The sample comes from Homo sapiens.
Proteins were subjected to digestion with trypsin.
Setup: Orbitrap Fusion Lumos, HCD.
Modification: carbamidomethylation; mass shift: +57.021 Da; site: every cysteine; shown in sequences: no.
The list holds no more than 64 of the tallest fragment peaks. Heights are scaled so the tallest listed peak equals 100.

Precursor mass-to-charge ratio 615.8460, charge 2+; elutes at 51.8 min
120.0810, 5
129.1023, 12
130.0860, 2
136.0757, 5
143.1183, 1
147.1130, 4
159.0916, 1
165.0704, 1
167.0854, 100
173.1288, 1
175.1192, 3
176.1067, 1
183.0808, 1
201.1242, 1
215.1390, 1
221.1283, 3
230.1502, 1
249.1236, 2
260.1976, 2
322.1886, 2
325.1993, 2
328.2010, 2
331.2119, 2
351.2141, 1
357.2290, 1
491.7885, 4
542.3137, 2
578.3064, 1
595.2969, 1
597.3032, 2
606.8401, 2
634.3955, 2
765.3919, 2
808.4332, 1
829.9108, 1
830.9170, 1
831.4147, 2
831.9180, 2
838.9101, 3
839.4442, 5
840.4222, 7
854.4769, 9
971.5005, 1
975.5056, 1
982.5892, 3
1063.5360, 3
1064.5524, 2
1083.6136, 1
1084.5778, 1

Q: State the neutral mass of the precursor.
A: 1229.677 Da [(m/z − 1.00728) × 2].

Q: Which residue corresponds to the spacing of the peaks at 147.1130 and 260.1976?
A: The gap equals 113.0846 and corresponds to leucine or isoleucine (L/I), which has a residue mass of 113.0841.

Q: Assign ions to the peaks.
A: y1 +K = 147.1130; y2 +I = 260.1976; y6 = 634.3955; y8 +GY = 854.4769; y9++ +K = 491.7885; y10 +T = 1083.6136; y10++ = 542.3137; b2 +FT = 249.1236; b5 +KGY = 597.3032; b9 = 971.5005; b10 +I = 1084.5778; y1-H2O = 129.1023; y1-NH3 = 130.0860; a2 = 221.1283; p-H2O++ = 606.8401; imm F = 120.0810; imm Y = 136.0757

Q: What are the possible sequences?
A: FTKGYGFGLIK
Probability correct: 0.99

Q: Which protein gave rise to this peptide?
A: Non-selective voltage-gated ion channel VDAC1 (VDAC1, P21796), residues 18 to 28.

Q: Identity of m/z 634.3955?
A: m/z 634.3955 represents y6, namely the last 6 residues (GFGLIK), charge 1+.